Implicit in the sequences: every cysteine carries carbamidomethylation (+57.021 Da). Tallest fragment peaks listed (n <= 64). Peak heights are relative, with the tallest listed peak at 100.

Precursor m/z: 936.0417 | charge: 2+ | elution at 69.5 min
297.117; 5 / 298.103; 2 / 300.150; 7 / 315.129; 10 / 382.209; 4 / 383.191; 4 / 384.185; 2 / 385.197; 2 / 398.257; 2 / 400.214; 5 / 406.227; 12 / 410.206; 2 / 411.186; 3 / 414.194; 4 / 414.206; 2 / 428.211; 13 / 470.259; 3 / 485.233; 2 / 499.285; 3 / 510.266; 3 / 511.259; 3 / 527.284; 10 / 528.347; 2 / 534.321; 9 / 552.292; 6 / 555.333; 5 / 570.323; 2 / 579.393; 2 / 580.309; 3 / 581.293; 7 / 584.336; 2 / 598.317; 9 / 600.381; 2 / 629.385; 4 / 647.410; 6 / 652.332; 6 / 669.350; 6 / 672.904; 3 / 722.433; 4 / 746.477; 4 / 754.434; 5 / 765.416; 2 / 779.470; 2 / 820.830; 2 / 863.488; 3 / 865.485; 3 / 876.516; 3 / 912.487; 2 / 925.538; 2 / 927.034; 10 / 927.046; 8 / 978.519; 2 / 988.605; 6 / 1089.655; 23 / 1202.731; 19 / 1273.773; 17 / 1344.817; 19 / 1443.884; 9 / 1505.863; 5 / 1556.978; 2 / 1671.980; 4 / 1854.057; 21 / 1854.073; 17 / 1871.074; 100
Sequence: QADIVAALTLEVLKGTTK
Posterior probability: 99%
PTMs: none
Formula: C83H147N21O27
Calculated monoisotopic mass: 1870.0775 Da
Error: -4.6 ppm
Intensity explained: 72%
Protein match: Histidine ammonia-lyase (HAL, P42357)
Residues the ladder does not order: Q1-A2, L10-E11, G15-K18
Fragment ions: 406.227: y4; 534.321: y5; 647.410: y6; 746.477: y7; 988.605: y9; 1089.655: y10; 1202.731: y11; 1273.773: y12; 1344.817: y13; 672.904: y13^2; 1443.884: y14; 722.433: y14^2; 1556.978: y15; 1671.980: y16; 315.129: b3; 428.211: b4; 527.284: b5; 598.317: b6; 669.350: b7; 863.488: y17-NH3^2; 297.117: b3-H2O; 298.103: b3-NH3; 410.206: b4-H2O; 411.186: b4-NH3; 510.266: b5-NH3; 580.309: b6-H2O; 581.293: b6-NH3; 652.332: b7-NH3; 765.416: b8-NH3; 865.485: b9-H2O; 1505.863: b15-NH3; 499.285: a5; 570.323: a6; 927.046: precursor-H2O^2; 1871.074: precursor

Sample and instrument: Sample origin: Homo sapiens. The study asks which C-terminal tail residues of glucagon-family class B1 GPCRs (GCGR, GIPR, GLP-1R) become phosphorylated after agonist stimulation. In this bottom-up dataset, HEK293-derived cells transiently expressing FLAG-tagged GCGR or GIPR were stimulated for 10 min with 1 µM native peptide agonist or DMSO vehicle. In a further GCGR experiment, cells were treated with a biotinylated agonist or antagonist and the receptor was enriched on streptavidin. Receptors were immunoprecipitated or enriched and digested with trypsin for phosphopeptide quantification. Recorded for this sample: strain: FreeStyle 293-F; material: cells; treatment: vehicle (DMSO); time: 10 min. Digestion of the proteins employed trypsin.